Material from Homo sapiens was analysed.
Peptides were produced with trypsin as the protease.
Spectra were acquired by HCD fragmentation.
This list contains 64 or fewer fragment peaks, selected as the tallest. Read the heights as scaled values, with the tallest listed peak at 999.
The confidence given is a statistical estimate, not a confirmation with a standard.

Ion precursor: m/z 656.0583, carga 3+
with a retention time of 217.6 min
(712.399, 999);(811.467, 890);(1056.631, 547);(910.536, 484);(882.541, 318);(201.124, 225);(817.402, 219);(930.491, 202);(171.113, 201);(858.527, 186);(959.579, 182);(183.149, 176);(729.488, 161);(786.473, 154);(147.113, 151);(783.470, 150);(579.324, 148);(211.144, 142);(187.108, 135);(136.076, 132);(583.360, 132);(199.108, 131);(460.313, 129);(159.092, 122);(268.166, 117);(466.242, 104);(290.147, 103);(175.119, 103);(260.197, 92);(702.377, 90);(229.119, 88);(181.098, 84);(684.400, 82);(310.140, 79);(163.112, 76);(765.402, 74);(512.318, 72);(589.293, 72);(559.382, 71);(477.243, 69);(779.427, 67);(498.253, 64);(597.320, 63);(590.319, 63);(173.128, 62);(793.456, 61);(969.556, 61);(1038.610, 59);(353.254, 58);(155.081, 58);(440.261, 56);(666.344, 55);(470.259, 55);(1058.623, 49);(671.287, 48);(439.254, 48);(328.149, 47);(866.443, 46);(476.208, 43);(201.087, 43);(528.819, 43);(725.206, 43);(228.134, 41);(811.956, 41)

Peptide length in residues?
18 residues.

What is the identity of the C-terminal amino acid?
K, that is, lysine.

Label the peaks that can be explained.
147.113 → y1
260.197 → y2
460.313 → y4
559.382 → y5
729.488 → y7
858.527 → y8
959.579 → y9
1056.631 → y10
528.819 → y10 2+
512.318 → b4
583.360 → b5
712.399 → b6
811.467 → b7
910.536 → b8
793.456 → b7-H2O
684.400 → a6
783.470 → a7
882.541 → a8
171.113 → internal GL
173.128 → internal SI-CO
181.098 → internal PT-H2O
187.108 → internal VS
199.108 → internal PT
201.087 → internal AE
201.124 → internal SI
229.119 → internal EV
310.140 → internal PTE-H2O
328.149 → internal PTE
498.253 → internal PTEGL
597.320 → internal PTEGLV

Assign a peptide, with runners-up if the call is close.
#1 RIEIAEVVPTEGLVSILK 0.99